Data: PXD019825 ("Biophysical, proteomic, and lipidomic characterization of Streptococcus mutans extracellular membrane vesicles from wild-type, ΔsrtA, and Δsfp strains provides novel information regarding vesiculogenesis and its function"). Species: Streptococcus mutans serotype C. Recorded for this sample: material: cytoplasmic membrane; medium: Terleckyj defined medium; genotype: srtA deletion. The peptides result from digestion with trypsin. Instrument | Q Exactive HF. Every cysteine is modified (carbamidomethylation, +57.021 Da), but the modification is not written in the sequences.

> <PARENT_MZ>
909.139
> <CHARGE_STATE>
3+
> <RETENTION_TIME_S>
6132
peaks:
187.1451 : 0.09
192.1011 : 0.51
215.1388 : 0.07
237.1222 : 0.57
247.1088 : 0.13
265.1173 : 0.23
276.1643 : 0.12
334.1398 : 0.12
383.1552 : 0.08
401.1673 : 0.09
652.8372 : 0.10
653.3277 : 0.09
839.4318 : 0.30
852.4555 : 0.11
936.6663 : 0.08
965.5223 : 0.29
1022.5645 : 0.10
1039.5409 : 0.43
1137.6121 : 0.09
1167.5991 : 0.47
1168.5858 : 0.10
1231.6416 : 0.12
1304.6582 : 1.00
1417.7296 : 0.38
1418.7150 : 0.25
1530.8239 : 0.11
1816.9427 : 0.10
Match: YTSTTEILNATLIHQSITGLYETR [very likely]
Modifications: none
Molecular formula: C120H193N31O41
Theoretical neutral mass: 2724.3970 Da
Bond coverage: 10 of 23
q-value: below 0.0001
Protein: CRISPR-associated endonuclease Cas9 (cas9, Q8DTE3)
Position in protein: 1313-1336
Taxon: Streptococcus mutans
Measured neutral mass: 2724.395 Da
Residues whose order the peaks leave open: Y1-T2, S3-I7, N9-T11, S16-I17, T18-E22, T23-R24
Fragment ions: 187.1451 [TL-28 internal] | 215.1388 [TL internal] | 237.1222 [a2] | 247.1088 [b2-18] | 265.1173 [b2] | 276.1643 [y2] | 334.1398 [b3-18] | 652.8372 [y11^2] | 839.4318 [y7] | 965.5223 [y17^2] | 1039.5409 [y9] | 1167.5991 [y10] | 1304.6582 [y11] | 1417.7296 [y12] | 1530.8239 [y13] | 1816.9427 [y16]